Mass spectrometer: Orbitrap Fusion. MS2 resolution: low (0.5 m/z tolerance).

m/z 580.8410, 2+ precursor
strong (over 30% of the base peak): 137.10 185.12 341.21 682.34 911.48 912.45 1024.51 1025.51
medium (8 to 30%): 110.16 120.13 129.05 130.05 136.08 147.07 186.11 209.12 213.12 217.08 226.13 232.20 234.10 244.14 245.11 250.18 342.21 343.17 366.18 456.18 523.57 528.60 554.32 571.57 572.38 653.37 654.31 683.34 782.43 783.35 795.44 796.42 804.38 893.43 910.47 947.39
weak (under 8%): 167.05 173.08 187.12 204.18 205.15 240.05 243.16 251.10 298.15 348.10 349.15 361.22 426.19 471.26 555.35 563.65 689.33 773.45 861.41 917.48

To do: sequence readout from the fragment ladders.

The precursor has m/z 580.8410 and charge 2+, which gives a neutral mass of 1159.667 Da.

y series, read from the C-terminus, starting from water plus a proton (19.018):
y ion 185.12: +166.10 = an unread stretch
y ion 298.15: +113.03 = L/I
y ion 426.19: +128.04 = K/Q
y ion 554.32: +128.13 = K/Q
y ion 653.37: +99.05 = V
y ion 782.43: +129.06 = E
y ion 911.48: +129.05 = E
y ion 1024.51: +113.03 = L/I
Between the last y ion and the whole peptide (MH+): 136.16 = an unread stretch

Reading, N- to C-terminus: [136.16]LEEV(K/Q)(K/Q)L[166.10] (unresolved stretches are given as masses). Leu and Ile weigh the same, so both are written L.

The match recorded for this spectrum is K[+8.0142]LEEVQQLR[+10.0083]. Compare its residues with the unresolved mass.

136.16 Da is K[+8.0142], whose residues add up to 136.109.
166.10 Da is R[+10.0083], whose residues add up to 166.109.
The whole peptide comes to 1159.668 Da, against 1159.667 measured.

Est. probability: 99%
Matched peaks: y1 185.12, y2 298.15, y3 426.19, y4 554.32, y5 653.37, y6 782.43, y7 911.48, y7^2 456.18, y8 1024.51, b2 250.18, y1-H2O 167.05, y7-H2O 893.43, b2-H2O 232.20, b3-H2O 361.22, y4 iso1 555.35, y5 iso1 654.31, y6 iso1 783.35, y7 iso1 912.45, y8 iso1 1025.51